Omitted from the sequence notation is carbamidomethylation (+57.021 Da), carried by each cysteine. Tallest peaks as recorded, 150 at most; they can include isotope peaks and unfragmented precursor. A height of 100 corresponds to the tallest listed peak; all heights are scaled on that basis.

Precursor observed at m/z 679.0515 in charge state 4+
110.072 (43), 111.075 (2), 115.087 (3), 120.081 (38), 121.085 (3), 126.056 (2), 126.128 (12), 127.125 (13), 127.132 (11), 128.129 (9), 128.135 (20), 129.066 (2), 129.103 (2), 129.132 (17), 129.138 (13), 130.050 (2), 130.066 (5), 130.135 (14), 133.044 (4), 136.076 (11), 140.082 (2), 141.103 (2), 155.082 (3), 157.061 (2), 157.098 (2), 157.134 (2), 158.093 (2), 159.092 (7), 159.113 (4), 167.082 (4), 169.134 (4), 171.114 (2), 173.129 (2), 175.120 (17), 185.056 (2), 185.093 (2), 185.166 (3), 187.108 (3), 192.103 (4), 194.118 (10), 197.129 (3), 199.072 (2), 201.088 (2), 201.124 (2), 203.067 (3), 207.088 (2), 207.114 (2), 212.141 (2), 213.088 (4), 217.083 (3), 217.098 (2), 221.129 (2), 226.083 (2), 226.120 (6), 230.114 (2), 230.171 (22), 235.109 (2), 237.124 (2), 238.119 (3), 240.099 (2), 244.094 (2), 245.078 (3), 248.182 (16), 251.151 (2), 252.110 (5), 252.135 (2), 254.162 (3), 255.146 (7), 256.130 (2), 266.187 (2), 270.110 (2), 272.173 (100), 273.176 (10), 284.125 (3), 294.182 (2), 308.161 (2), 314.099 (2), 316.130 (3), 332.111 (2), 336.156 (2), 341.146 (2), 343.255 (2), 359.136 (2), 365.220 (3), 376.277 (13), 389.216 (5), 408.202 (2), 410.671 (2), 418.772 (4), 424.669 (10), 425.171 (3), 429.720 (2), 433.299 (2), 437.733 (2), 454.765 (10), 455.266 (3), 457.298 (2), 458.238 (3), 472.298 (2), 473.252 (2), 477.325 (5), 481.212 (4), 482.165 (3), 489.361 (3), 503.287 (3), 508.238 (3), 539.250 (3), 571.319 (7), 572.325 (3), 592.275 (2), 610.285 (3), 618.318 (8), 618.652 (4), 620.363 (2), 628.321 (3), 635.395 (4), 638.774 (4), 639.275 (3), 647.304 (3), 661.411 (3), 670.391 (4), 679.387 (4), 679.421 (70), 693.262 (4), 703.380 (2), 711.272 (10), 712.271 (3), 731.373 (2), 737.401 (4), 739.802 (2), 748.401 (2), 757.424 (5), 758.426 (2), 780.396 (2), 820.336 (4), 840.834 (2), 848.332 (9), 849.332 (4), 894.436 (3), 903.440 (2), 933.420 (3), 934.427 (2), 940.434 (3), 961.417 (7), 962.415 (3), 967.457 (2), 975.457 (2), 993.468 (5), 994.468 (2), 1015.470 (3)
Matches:
1. HNN(+0.98)DTQHIWESDSN(+0.98)EFSVIADPR (85%)
2. HN(+0.98)NDTQHIWESDSN(+0.98)EFSVIADPR (5%)
3. HNNDTQ(+0.98)HIWESDSN(+0.98)EFSVIADPR (5%)
Localization is not certain.
Explained intensity: 45%; Backbone bonds with an ion: 14 of 22; Taxon: Mus musculus; Observed mass: 2712.177 Da
Ions assigned (first sequence):
mz,ion
110.07,imm. H
111.08,imm. H+i
120.08,imm. F
121.09,imm. F+i
158.09,y1-NH3
159.09,imm. W
159.11,internal SV-CO
175.12,y1
185.06,internal SD-H2O
185.09,internal DP-CO
187.11,internal SV
199.07,internal DT-H2O
203.07,internal SD
207.11,internal FS-CO
213.09,internal DP
217.08,internal DT
217.10,internal FS-H2O
230.11,internal TQ
235.11,internal FS
245.08,internal N(+0.98)E
251.15,internal HI
252.11,b2
254.16,y2-H2O
255.15,y2-NH3
272.17,y2
273.18,y2+i
284.13,internal ADP
314.10,internal N(+0.98)DT-H2O
316.13,internal WE
332.11,internal N(+0.98)DT
424.67,b7^2
425.17,b7^2+i
458.24,y4
481.21,b8^2
482.17,b4
571.32,y5
572.33,y5+i
638.77,b10^2
639.28,b10^2+i
670.39,y6
693.26,b6-H2O
711.27,b6
712.27,b6+i
739.80,b12^2
757.42,y7
758.43,y7+i
820.34,a7
840.83,b14^2
848.33,b7
849.33,b7+i
933.42,a8
934.43,a8+i
961.42,b8
962.42,b8+i

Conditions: The sample was obtained from Mus musculus. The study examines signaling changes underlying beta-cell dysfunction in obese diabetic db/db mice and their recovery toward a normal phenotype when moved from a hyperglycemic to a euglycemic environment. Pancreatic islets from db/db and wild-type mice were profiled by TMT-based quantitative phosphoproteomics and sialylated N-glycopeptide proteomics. Recorded for this sample: strain: C57BL/6J; material: pancreatic islets.